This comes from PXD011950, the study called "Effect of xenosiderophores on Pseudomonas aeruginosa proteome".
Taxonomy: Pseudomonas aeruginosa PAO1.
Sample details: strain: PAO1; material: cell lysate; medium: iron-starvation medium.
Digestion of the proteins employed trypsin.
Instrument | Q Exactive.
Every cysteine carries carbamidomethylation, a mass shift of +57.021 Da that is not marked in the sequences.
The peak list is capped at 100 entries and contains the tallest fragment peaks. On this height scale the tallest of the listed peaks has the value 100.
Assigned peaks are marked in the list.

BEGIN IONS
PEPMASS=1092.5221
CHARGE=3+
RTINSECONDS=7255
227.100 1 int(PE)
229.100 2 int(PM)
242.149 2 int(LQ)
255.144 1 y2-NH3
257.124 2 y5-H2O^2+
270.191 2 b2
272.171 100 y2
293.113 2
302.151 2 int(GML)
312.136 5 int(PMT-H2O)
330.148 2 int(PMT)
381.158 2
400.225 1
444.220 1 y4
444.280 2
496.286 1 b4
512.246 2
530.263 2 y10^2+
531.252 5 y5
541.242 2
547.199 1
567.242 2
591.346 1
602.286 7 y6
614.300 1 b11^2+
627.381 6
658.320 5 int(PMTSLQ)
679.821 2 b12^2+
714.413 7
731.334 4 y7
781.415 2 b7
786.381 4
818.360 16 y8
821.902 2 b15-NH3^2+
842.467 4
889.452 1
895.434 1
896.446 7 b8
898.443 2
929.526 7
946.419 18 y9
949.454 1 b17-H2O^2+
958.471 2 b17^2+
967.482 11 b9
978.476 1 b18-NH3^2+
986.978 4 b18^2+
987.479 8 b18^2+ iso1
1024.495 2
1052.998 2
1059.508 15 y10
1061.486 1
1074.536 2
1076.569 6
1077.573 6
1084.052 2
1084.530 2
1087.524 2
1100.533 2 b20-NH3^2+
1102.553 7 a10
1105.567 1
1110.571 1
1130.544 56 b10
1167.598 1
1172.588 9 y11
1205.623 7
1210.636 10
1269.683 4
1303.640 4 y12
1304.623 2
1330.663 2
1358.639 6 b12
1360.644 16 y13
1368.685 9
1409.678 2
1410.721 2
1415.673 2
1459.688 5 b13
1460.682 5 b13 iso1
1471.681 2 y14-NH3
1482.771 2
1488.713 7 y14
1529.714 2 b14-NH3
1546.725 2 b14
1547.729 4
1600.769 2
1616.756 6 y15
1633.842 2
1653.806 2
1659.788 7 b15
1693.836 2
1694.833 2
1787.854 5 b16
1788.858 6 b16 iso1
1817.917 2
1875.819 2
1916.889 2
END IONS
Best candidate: RLPEGLDDAYPMTSLQQGMLLQSEASGDPR [90%]
PTMs: none; Calculated monoisotopic mass: 3274.5598 Da; Precursor error: -4.7 ppm; Matched intensity: 74%; Cleavages seen: 23 of 29; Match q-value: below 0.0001; Measured neutral mass: 3274.544 Da; Residues whose order the peaks leave open: R1-L2, P3-E4, G5-D7, G27-D28, P29-R30